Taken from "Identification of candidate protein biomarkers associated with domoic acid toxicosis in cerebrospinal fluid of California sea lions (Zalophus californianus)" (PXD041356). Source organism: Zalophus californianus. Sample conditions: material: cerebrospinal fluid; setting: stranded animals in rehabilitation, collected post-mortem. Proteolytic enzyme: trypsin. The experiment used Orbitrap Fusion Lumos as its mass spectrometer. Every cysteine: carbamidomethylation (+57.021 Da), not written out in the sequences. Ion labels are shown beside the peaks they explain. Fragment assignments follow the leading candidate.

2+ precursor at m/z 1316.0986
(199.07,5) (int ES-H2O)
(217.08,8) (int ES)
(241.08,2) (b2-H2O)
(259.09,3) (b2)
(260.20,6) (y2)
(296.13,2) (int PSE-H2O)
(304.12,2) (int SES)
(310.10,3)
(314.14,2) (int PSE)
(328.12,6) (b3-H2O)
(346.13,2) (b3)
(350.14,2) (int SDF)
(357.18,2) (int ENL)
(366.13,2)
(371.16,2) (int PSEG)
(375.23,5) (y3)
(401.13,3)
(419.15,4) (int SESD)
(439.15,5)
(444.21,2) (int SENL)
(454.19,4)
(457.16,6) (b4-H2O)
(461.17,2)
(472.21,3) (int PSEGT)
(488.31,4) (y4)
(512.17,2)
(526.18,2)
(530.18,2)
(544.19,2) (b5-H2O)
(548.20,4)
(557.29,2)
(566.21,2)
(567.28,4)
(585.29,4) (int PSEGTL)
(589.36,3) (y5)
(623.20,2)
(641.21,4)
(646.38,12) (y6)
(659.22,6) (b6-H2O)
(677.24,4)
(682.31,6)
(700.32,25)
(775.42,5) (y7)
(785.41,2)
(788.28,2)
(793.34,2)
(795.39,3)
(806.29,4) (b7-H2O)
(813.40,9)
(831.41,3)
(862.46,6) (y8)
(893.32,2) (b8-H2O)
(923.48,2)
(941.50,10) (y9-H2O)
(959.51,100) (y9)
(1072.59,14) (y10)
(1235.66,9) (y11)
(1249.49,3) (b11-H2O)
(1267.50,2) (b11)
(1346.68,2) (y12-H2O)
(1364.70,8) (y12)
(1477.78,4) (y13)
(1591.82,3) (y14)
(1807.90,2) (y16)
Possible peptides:
- EESESDFSENLEYIPSEGTLDLK, probability 99%
Modified residues: none; Calculated monoisotopic mass: 2630.1759 Da; Share of listed intensity explained: 73%; Bonds covered: 16 of 22; Source protein: SPARC-like protein 1 (SPARCL1, A0A6J2DC08); Residues: 110-132; Precursor neutral mass: 2630.183 Da; Order taken from the database: E4-F7, S8-E9, L22-K23